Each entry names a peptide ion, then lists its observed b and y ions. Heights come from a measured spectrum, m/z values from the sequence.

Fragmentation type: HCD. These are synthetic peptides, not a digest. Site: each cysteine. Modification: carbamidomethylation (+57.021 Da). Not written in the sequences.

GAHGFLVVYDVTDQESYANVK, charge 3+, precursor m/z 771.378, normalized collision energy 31
m/z 147.113; ab 30; id y1
m/z 246.181; ab 10; id y2
m/z 323.146; ab 6; id b4
m/z 360.224; ab 14; id y3
m/z 431.261; ab 12; id y4
m/z 530.267; ab 9; id b10^2
m/z 583.299; ab 33; id b6
m/z 594.325; ab 26; id y5
m/z 681.357; ab 42; id y6
m/z 682.367; ab 100; id b7
m/z 781.436; ab 79; id b8
m/z 810.399; ab 43; id y7
m/z 938.458; ab 30; id y8
m/z 944.499; ab 24; id b9
m/z 1053.485; ab 27; id y9
m/z 1059.526; ab 73; id b10
m/z 1154.532; ab 69; id y10
m/z 1158.594; ab 24; id b11
m/z 1253.601; ab 10; id y11

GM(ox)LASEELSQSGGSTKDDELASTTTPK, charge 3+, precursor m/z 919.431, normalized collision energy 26
m/z 147.113; ab 2; id y1
m/z 205.064; ab 35; id b2
m/z 244.166; ab 7; id y2
m/z 318.148; ab 26; id b3
m/z 389.185; ab 8; id b4
m/z 547.309; ab 2; id y5
m/z 634.341; ab 3; id y6
m/z 705.378; ab 3; id y7
m/z 775.881; ab 3; id y15^2
m/z 804.392; ab 7; id y16^2
m/z 818.462; ab 3; id y8
m/z 847.908; ab 12; id y17^2
m/z 911.937; ab 7; id y18^2
m/z 955.453; ab 34; id y19^2
m/z 1011.995; ab 22; id y20^2
m/z 1076.516; ab 26; id y21^2
m/z 1141.037; ab 33; id y22^2
m/z 1184.554; ab 100; id y23^2
m/z 1220.072; ab 70; id y24^2
m/z 1276.614; ab 42; id y25^2

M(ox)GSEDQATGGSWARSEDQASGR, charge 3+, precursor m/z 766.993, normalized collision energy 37
m/z 175.119; ab 22; id y1
m/z 205.064; ab 72; id b2
m/z 232.140; ab 8; id y2
m/z 292.096; ab 14; id b3
m/z 319.172; ab 11; id y3
m/z 390.210; ab 10; id y4
m/z 421.139; ab 4; id b4
m/z 518.268; ab 100; id y5
m/z 536.166; ab 5; id b5
m/z 538.758; ab 7; id y10^2
m/z 631.797; ab 6; id y11^2
m/z 633.295; ab 17; id y6
m/z 675.313; ab 8; id y12^2
m/z 703.824; ab 14; id y13^2
m/z 732.335; ab 63; id y14^2
m/z 762.338; ab 12; id y7
m/z 782.859; ab 81; id y15^2
m/z 818.377; ab 85; id y16^2
m/z 849.370; ab 30; id y8
m/z 882.406; ab 60; id y17^2
m/z 939.920; ab 35; id y18^2
m/z 1004.441; ab 24; id y19^2
m/z 1047.957; ab 16; id y20^2
m/z 1076.468; ab 13; id y21^2

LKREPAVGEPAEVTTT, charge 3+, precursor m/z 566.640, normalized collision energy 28
m/z 120.066; ab 23; id y1
m/z 221.113; ab 38; id y2
m/z 242.186; ab 1; id b2
m/z 312.695; ab 1; id b5^2
m/z 322.161; ab 5; id y3
m/z 348.214; ab 8; id b6^2
m/z 397.748; ab 22; id b7^2
m/z 421.229; ab 1; id y4
m/z 426.259; ab 4; id b8^2
m/z 490.780; ab 44; id b9^2
m/z 527.330; ab 3; id b4
m/z 539.306; ab 7; id b10^2
m/z 574.825; ab 29; id b11^2
m/z 639.346; ab 100; id b12^2
m/z 688.880; ab 49; id b13^2
m/z 695.420; ab 6; id b6
m/z 739.404; ab 32; id b14^2
m/z 789.928; ab 8; id b15^2
m/z 794.488; ab 8; id b7
m/z 851.510; ab 3; id b8
m/z 980.552; ab 20; id b9
m/z 1148.642; ab 1; id b11
m/z 1277.685; ab 2; id b12
m/z 1376.753; ab 1; id b13

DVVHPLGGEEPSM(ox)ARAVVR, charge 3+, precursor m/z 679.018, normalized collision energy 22
m/z 175.119; ab 3; id y1
m/z 215.103; ab 3; id b2
m/z 314.171; ab 2; id b3
m/z 451.230; ab 31; id b4
m/z 501.779; ab 9; id y9^2
m/z 566.301; ab 5; id y10^2
m/z 630.822; ab 1; id y11^2
m/z 659.333; ab 3; id y12^2
m/z 687.843; ab 6; id y13^2
m/z 718.388; ab 1; id b7
m/z 744.385; ab 5; id y14^2
m/z 792.912; ab 100; id y15^2
m/z 861.441; ab 10; id y16^2
m/z 904.452; ab 3; id b9
m/z 910.975; ab 2; id y17^2
m/z 930.967; ab 2; id b18^2
m/z 1033.495; ab 4; id b10

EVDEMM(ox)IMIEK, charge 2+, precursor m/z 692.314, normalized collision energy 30
m/z 147.113; ab 32; id y1
m/z 229.118; ab 24; id b2
m/z 276.155; ab 49; id y2
m/z 344.145; ab 8; id b3
m/z 389.239; ab 41; id y3
m/z 456.224; ab 12; id y7^2
m/z 473.188; ab 7; id b4
m/z 520.280; ab 59; id y4
m/z 520.745; ab 2; id y8^2
m/z 578.258; ab 2; id y9^2
m/z 604.228; ab 2; id b5
m/z 633.364; ab 42; id y5
m/z 751.264; ab 2; id b6
m/z 780.399; ab 58; id y6
m/z 864.348; ab 2; id b7
m/z 911.440; ab 63; id y7
m/z 1040.483; ab 23; id y8
m/z 1155.509; ab 100; id y9